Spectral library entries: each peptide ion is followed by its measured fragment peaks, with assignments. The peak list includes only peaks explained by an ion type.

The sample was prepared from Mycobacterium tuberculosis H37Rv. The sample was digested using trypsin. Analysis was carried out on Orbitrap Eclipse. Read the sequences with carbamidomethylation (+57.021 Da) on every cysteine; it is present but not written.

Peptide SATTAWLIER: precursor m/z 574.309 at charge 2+
131.081:2749 = a2
159.076:1669 = b2
159.090:609 = imm W
175.119:1897 = y1
242.114:865 = b3-H2O
260.125:998 = b3
304.161:964 = y2
343.164:1345 = b4-H2O
414.202:1047 = b5-H2O
417.247:2412 = y3
530.331:5200 = y4
716.410:10000 = y5
787.448:7749 = y6
888.494:4827 = y7
989.539:4031 = y8
Certainty: 0.99

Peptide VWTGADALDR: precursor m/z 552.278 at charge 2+
159.076:179 = internal-TG
159.092:861 = imm W
175.119:1133 = y1
244.093:249 = internal-GAD
258.161:2158 = a2
286.156:1626 = b2
288.135:204 = internal-WT
290.147:173 = y2
387.204:201 = b3
400.700:569 = y8-H2O(2+)
403.230:269 = y3
474.268:1809 = y4
493.740:519 = y9-H2O(2+)
543.272:267 = prec-H2O(2+)
589.295:869 = y5
660.332:707 = y6
717.353:3489 = y7
800.393:299 = y8-H2O
801.380:315 = y8-NH3
818.400:10000 = y8
986.473:146 = y9-H2O
1004.477:657 = y9
Certainty: 0.99

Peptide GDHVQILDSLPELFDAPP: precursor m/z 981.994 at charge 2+
116.071:589 = y1
120.081:695 = imm F
213.123:10000 = y2
227.104:664 = internal-PE
284.160:659 = y3
537.250:625 = b5
602.280:1227 = internal-PELFD
650.334:1227 = b6
763.410:1291 = b7
878.444:817 = b8
965.465:1086 = b9
1060.547:1524 = b10-H2O
1078.548:1637 = b10
Certainty: 0.99

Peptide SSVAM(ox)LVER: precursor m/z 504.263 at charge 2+
147.077:1642 = a2
158.092:1404 = y1-NH3
175.072:1378 = b2
175.119:7739 = y1
256.129:2549 = b3-H2O
304.164:1656 = y2
403.231:1434 = y3
516.316:3887 = y4
599.350:2489 = y5-CH4SO
663.351:2534 = y5
670.391:10000 = y6-CH4SO
734.389:7397 = y6
769.457:3044 = y7-CH4SO
Certainty: 0.98

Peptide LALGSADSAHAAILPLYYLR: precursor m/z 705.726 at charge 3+
136.076:1118 = imm Y
157.133:5723 = a2
175.119:1173 = y1
185.129:5005 = b2
412.739:1573 = y6(2+)
451.269:556 = y3
614.330:1638 = y4
665.390:1860 = y11(2+)
727.417:1099 = y5
744.427:494 = y13(2+)
744.922:785 = y13(2+) M+1
801.935:580 = y14(2+)
824.468:10000 = y6
837.455:881 = y15(2+)
880.972:1716 = y16(2+)
900.480:709 = y17-H2O(2+)
909.483:7212 = y17(2+)
937.551:3977 = y7
957.519:845 = y18-NH3(2+)
966.026:6250 = y18(2+)
966.526:8257 = y18(2+) M+1
994.497:2837 = b11
1001.544:2303 = y19(2+)
1002.046:3594 = y19(2+) M+1
1050.636:2578 = y8
1065.537:1136 = b12
1121.674:5122 = y9
1178.613:1021 = b13
1192.709:4985 = y10
1329.774:2128 = y11
Certainty: 0.99

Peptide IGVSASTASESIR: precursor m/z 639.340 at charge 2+
143.118:465 = a2
171.113:1359 = b2
175.119:725 = y1
187.108:645 = internal-VS
226.119:659 = internal-GVS-H2O
244.129:837 = internal-GVS
270.181:610 = b3
315.169:399 = internal-GVSA
339.205:398 = b4-H2O
357.214:651 = b4
375.236:771 = y3
400.256:353 = a5
428.251:474 = b5
504.281:533 = y4
591.311:1730 = y5
662.348:2140 = y6
745.385:332 = y7-H2O
763.396:3118 = y7
850.427:7344 = y8
921.463:4375 = y9
990.483:1075 = b11
1008.496:10000 = y10
1107.560:662 = y11
1164.582:2734 = y12
Certainty: 0.99